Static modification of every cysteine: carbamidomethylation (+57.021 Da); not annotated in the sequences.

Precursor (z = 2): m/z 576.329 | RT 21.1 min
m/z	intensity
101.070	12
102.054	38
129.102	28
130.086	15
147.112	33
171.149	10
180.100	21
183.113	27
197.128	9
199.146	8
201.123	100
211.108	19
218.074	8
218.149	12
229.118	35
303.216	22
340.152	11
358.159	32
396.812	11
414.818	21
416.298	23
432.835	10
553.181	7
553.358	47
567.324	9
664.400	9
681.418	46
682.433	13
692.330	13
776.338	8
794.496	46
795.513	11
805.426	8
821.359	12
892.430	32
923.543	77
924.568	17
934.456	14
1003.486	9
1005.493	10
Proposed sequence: EVELQHIRK [probable, 95%]
Mods: none
Elemental formula: C50H86N16O15
Theoretical neutral mass: 1150.6459 Da
Residues whose order the peaks leave open: E1-V2
Peak labels:
- 201.12: a2
- 923.54: y7
- 553.36: y4
- 794.50: y6
- 681.42: y5
- 102.05: a1
- 229.12: b2
- 147.11: y1
- 358.16: b3
- 129.10: y1-H2O
- 416.30: y3
- 303.22: y2
- 211.11: b2-H2O
- 130.09: y1-NH3
- 101.07: Imm-Q
- 340.15: b3-H2O
- 664.40: y5-NH3
- 567.32: precursor-H2O^2

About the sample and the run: The sample was sourced from Homo sapiens. Cleavage enzyme: trypsin. Fragmentation was carried out by HCD.